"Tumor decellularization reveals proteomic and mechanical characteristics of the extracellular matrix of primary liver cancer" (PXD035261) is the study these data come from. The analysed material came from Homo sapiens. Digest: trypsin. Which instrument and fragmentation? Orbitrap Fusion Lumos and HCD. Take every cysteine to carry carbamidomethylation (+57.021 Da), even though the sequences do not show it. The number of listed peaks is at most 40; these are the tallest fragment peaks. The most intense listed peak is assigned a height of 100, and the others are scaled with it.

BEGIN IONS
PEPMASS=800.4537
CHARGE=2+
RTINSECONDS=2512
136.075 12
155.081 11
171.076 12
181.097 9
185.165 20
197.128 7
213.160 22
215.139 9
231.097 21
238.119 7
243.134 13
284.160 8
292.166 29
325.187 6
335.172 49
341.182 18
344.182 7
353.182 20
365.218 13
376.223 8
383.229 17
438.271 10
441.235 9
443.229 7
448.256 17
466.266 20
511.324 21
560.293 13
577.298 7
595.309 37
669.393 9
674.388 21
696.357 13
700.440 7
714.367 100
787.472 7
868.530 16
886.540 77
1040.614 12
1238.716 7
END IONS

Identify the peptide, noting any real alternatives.
1) IVYKPVSVPGPTLET (confidence 99%)

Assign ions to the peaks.
y(5) 560.29; y(7) 714.37; b(2) 213.16; b(3) 376.22; b(6) 700.44; b(7) 787.47; b(8) 886.54; b(10) 1040.61; b(12) 1238.72; y(2)-H2O 231.10; y(3)-H2O 344.18; y(7)-H2O 696.36; b(8)-H2O 868.53; a(2) 185.17; int(PG) 155.08; int(PV) 197.13; int(TL) 215.14; int(LE) 243.13; int(PVS) 284.16; int(YK) 292.17; int(SVPG) 341.18; int(PGPT) 353.18; int(PVSV) 383.23; int(PTLE) 441.24; int(PGPTL) 466.27; int(PGPTLE) 595.31; immonium Y 136.08

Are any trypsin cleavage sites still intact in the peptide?
No site was missed.

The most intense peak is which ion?
Ion y(7) is the peak at m/z 714.367: the last 7 residues (PGPTLET), charge 1+.

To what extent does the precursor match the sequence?
m/z (calc) = 800.4533; error = +0.6 ppm.

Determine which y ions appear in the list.
y5 and y7.